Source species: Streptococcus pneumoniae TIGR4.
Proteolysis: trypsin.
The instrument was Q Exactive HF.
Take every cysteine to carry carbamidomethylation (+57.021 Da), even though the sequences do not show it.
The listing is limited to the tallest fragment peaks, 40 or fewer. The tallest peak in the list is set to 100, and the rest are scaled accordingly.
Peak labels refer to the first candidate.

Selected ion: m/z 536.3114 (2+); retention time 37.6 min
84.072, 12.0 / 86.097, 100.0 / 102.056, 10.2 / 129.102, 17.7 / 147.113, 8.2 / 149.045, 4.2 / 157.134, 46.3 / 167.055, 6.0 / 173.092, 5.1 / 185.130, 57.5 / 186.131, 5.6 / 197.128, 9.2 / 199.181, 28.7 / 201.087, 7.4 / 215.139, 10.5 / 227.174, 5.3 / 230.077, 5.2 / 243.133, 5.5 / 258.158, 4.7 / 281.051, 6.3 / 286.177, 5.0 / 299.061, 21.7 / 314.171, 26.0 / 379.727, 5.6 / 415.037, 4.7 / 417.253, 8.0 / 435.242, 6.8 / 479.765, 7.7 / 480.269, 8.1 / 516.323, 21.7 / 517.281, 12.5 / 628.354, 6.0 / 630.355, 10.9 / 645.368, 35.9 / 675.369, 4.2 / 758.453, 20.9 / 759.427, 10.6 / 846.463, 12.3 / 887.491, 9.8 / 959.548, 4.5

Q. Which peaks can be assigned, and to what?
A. 147.113 y(1)+ +K, 417.253 y(3)+ +NR, 516.323 y(4)+ +V, 645.368 y(5)+ +E, 758.453 y(6)+ +I, 379.727 y(6)++, 887.491 y(7)+ +E, 479.765 y(8)++ +A, 185.130 b(2)+ +LA, 314.171 b(3)+ +E, 129.102 y(1)-H2O+, 628.354 y(5)-NH3+, 435.242 y(7)-H2O++, 157.134 a(2)+, 286.177 a(3)+, 173.092 int AE-CO, 201.087 int AE, 215.139 int EI-CO, 243.133 int EI, 86.097 imm(L/I), 102.056 imm(E), 480.269 y(8)++ 13C

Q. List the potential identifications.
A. LAEIEVNRK
Estimated confidence: 99%